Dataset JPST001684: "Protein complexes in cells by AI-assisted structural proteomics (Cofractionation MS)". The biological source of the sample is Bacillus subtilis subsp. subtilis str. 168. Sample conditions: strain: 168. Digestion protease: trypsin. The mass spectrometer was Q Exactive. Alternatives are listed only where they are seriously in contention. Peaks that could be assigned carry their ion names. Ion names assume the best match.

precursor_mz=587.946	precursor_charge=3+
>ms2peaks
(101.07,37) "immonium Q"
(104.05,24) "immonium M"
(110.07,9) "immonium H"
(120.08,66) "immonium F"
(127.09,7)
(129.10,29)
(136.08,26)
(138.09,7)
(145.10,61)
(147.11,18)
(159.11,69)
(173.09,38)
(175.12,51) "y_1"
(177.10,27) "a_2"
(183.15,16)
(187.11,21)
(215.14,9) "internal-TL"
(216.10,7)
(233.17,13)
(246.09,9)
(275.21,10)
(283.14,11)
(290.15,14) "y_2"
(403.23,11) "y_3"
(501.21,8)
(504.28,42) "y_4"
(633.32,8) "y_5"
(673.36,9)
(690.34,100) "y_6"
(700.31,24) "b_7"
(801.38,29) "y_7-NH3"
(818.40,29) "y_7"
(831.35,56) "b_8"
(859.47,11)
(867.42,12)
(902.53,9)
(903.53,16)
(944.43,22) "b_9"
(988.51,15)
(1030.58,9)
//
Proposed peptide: GFGTHAEMLQGETLDR
Certainty: almost certain
Alternatives: none
Elemental formula: C74H116N22O26S
Calculated monoisotopic mass: 1760.8152 Da
Intensity explained: 56%
Protein: Surfactin synthase subunit 3 (srfAC, Q08787)
Residues: 1243-1258
Organism: Bacillus subtilis
Precursor neutral mass: 1760.816 Da
Stretches of unproven order: G1-E7